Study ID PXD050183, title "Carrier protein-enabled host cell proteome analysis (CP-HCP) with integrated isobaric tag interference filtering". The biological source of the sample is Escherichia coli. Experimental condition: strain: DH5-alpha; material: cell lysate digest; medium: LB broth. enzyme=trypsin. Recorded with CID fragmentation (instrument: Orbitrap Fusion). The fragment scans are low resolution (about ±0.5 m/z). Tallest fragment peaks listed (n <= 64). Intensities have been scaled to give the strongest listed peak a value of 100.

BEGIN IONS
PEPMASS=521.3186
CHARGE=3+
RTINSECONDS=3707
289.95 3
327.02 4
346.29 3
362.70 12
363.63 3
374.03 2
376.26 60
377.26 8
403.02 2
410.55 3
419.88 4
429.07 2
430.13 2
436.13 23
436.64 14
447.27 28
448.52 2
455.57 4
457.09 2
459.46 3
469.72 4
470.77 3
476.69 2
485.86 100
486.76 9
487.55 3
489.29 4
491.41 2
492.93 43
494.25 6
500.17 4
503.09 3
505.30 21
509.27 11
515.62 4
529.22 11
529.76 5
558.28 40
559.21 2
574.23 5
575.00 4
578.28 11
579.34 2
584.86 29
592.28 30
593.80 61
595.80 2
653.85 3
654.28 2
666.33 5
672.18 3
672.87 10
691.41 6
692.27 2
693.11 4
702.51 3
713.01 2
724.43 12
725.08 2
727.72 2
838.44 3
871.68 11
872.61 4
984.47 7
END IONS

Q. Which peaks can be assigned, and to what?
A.
* 376.26 = y1
* 505.30 = y2
* 592.28 = y3
* 691.41 = y4
* 838.44 = y5
* 419.88 = y5²⁺
* 724.43 = b6
* 362.70 = b6²⁺
* 436.13 = b7²⁺
* 485.86 = b8²⁺
* 529.22 = b9²⁺
* 593.80 = b10²⁺
* 584.86 = b10-H2O²⁺
* 377.26 = y1 iso1
* 692.27 = y4 iso1

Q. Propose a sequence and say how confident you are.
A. [TMT6plex]-APAALAFVSEK[TMT6plex] - 0.99

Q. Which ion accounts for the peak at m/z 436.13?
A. m/z 436.13 is identified as b7²⁺, representing the first 7 residues (APAALAF), charge 2+.

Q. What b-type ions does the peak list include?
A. b6, b7, b8, b9 and b10.

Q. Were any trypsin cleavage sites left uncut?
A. Missed sites: 0.